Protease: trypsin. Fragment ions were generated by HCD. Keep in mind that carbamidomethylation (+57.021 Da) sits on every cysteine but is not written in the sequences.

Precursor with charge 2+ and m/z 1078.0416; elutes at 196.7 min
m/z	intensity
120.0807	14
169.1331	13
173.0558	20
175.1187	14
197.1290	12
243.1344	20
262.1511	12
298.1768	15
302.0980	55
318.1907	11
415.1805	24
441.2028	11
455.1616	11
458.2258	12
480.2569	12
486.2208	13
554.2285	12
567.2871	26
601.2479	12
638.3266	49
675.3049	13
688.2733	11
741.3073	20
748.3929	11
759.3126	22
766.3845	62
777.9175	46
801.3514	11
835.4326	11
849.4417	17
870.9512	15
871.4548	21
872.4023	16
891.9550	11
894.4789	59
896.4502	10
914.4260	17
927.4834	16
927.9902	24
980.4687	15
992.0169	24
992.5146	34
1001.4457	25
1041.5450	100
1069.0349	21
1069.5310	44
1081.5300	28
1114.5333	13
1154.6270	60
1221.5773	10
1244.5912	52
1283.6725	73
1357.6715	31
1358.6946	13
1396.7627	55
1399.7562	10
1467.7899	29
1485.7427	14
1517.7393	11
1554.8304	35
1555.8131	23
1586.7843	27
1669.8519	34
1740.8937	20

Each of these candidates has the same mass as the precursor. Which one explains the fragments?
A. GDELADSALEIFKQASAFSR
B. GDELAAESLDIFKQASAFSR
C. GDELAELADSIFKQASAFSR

Chosen: A (GDELADSALEIFKQASAFSR).

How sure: 99%
Fragment matches:
m/z 120.0807: immonium F
m/z 173.0558: b2
m/z 175.1187: y1
m/z 243.1344: int(EL)
m/z 262.1511: y2
m/z 302.0980: b3
m/z 415.1805: b4
m/z 458.2258: a5
m/z 480.2569: y4
m/z 486.2208: b5
m/z 567.2871: y5
m/z 601.2479: b6
m/z 638.3266: y6
m/z 688.2733: b7
m/z 741.3073: b8-H2O
m/z 759.3126: b8
m/z 766.3845: y7
m/z 777.9175: y14²⁺
m/z 835.4326: y15²⁺
m/z 870.9512: y16²⁺
m/z 871.4548: y16²⁺ isotope
m/z 872.4023: b9
m/z 894.4789: y8
m/z 927.4834: y17²⁺
m/z 927.9902: y17²⁺ isotope
m/z 992.0169: y18²⁺
m/z 992.5146: y18²⁺ isotope
m/z 1001.4457: b10
m/z 1041.5450: y9
m/z 1069.0349: precursor-H2O²⁺
m/z 1069.5310: precursor-NH3²⁺
m/z 1114.5333: b11
m/z 1154.6270: y10
m/z 1283.6725: y11
m/z 1396.7627: y12
m/z 1467.7899: y13
m/z 1517.7393: b14
m/z 1554.8304: y14
m/z 1669.8519: y15
m/z 1740.8937: y16